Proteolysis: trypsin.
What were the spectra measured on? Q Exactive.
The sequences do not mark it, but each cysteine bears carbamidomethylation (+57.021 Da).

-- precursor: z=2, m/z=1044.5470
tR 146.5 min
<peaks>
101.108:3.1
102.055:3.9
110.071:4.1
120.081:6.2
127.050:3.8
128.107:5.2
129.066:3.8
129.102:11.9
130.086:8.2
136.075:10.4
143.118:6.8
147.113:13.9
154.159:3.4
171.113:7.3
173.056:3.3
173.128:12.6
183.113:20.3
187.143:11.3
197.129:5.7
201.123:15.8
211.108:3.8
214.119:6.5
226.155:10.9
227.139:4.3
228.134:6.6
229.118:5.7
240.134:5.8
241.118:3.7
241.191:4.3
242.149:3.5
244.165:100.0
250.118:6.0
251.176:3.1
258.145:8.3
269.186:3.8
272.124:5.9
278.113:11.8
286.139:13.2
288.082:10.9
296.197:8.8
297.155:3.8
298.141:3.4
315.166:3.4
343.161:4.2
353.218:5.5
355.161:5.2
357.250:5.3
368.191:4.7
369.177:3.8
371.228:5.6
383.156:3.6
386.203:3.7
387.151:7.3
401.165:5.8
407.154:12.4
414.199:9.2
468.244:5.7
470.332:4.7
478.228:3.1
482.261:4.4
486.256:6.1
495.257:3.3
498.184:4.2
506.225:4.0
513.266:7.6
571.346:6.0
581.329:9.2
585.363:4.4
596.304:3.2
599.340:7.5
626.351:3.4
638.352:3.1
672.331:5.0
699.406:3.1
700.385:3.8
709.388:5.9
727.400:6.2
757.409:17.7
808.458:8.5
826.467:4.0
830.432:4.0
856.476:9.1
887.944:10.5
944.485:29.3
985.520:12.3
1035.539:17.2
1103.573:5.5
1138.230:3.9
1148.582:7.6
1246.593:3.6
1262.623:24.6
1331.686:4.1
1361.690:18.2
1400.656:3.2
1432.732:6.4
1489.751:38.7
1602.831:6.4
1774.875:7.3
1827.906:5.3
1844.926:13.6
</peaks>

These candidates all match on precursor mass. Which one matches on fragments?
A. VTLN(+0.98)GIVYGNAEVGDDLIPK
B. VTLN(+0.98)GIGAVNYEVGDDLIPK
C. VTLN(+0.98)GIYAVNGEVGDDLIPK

B, i.e. VTLN(+0.98)GIGAVNYEVGDDLIPK. Matched b and y fragment ions: 21 for A, 27 for B and 21 for C.

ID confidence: almost certain
Fragment matches: y1 = 147.113 | y2 = 244.165 | y3 = 357.250 | y4 = 470.332 | y5 = 585.363 | y6 = 700.385 | y7 = 757.409 | y8 = 856.476 | y9 = 985.520 | y10 = 1148.582 | y11 = 1262.623 | y12 = 1361.690 | y13 = 1432.732 | y14 = 1489.751 | y15 = 1602.831 | y16^2 = 830.432 | y17 = 1774.875 | y17^2 = 887.944 | y18^2 = 944.485 | b2 = 201.123 | b5 = 486.256 | b6 = 599.340 | b8 = 727.400 | b9 = 826.467 | b11 = 1103.573 | b13 = 1331.686 | b18 = 1844.926 | y1-H2O = 129.102 | y1-NH3 = 130.086 | y2-H2O = 226.155 | y2-NH3 = 227.139 | b2-H2O = 183.113 | b3-H2O = 296.197 | b5-H2O = 468.244 | b6-H2O = 581.329 | b7-H2O = 638.352 | b8-H2O = 709.388 | b9-H2O = 808.458 | b18-NH3 = 1827.906 | a2 = 173.128 | a6 = 571.346 | a8 = 699.406 | parent-H2O^2 = 1035.539 | internal GA = 129.066 | internal GI-CO = 143.118 | internal GI = 171.113 | internal N(+0.98)G = 173.056 | internal VN = 214.119 | internal GIG = 228.134 | internal LN(+0.98) = 229.118 | internal IGA = 242.149 | internal NY-CO = 250.118 | internal VGD = 272.124 | internal NY = 278.113 | internal LN(+0.98)G = 286.139 | internal GDD = 288.082 | internal N(+0.98)GIG = 343.161 | internal VGDD = 387.151 | internal EVGD = 401.165 | internal NYE = 407.154 | internal VNYE = 506.225 | imm(K) = 101.108 | imm(E) = 102.055 | imm(Y) = 136.075